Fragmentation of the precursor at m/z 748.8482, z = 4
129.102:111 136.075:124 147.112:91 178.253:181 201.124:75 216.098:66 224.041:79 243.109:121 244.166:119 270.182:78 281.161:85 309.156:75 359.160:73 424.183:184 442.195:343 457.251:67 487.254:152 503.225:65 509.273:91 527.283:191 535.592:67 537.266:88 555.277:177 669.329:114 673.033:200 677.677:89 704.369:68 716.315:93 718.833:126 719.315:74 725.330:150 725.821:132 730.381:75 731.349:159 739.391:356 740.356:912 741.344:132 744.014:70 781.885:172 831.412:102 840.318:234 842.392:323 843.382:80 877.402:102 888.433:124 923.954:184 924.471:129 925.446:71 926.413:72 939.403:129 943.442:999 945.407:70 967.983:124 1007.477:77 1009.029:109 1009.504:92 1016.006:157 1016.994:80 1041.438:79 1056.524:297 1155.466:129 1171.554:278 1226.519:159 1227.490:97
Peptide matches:
* NQIM[Oxidation]DETNPSANVLNATDHSISHPENK [90%]
Mods: oxidation on M4; Chemical formula: C122H194N38O48S; Theoretical neutral mass: 2991.3628 Da; Precursor error: +0.3 ppm; Intensity explained: 17%; Bond coverage: 10 of 26; Measured neutral mass: 2991.364 Da; Order not shown by the fragments: N1-Q2, I3-M4, D5-N8, P9-S10, N15-H23, P24-N26
Assigned peaks: 129.10 [y(1)-H2O], 147.11 [y(1)], 243.11 [b(2)], 487.25 [y(4)], 503.23 [b(4)], 677.68 [y(19)+++], 725.33 [y(13)++], 781.89 [y(14)++], 831.41 [y(15)++], 888.43 [y(16)++], 923.95 [y(17)++], 1007.48 [y(19)-NH3++], 1016.01 [y(19)++], 1041.44 [b(9)-H2O]

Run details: Sample details: organism: Saccharomyces cerevisiae. The peptides result from digestion with trypsin. Dissociation method: HCD.